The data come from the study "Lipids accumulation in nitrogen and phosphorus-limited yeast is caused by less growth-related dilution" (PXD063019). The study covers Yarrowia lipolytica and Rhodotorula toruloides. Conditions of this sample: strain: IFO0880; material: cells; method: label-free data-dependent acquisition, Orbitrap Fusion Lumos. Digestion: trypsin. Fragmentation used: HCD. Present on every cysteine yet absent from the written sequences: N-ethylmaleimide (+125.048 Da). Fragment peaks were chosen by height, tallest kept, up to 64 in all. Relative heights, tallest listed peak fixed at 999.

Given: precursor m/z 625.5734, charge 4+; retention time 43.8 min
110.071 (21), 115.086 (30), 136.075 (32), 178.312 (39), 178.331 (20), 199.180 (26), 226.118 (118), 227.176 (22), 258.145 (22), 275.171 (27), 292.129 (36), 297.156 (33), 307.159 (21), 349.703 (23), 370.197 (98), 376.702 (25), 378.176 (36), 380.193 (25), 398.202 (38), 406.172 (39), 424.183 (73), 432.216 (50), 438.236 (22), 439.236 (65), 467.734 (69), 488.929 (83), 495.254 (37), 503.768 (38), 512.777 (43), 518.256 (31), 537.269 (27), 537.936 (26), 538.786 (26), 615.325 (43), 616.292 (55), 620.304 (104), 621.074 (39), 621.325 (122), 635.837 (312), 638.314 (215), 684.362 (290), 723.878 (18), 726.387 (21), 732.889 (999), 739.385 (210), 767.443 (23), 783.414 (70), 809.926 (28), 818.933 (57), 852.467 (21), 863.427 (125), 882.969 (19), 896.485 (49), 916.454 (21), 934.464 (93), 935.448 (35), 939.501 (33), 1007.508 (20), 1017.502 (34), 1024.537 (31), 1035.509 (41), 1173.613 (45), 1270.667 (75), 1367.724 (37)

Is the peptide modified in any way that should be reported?
None.

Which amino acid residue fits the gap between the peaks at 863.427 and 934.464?
The interval measures 71.037 and matches alanine (A), residue mass 71.037.

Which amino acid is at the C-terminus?
R, arginine.

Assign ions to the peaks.
  739.39 y7
  370.20 y7^2
  852.47 y8 +I
  939.50 y9 +S
  538.79 y10^2 +H
  1173.61 y11 +P
  1270.67 y12 +P
  635.84 y12^2
  1367.72 y13 +P
  684.36 y13^2
  732.89 y14^2 +P
  488.93 y14^3
  783.41 y15^2 +T
  818.93 y16^2 +A
  882.97 y17^2 +Q
  621.33 y18^3 +P
  424.18 b5
  537.27 b6 +L
  638.31 b7 +T
  863.43 b9 +PQ
  934.46 b10 +A
  1035.51 b11 +T
  723.88 y14-H2O^2
  809.93 y16-H2O^2
  406.17 b5-H2O
  620.30 b7-H2O
  916.45 b10-H2O
  1017.50 b11-H2O
  621.07 p-H2O^4
  226.12 PQ internal
  297.16 PQA internal
  398.20 TPQA internal
  495.25 PQATP internal
  110.07 imm. H

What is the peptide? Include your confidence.
1. PGPGDLTPQATPPPPHSIPSATHAR, very strong, 99%

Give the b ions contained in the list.
b5, b6, b7, b9, b10 and b11.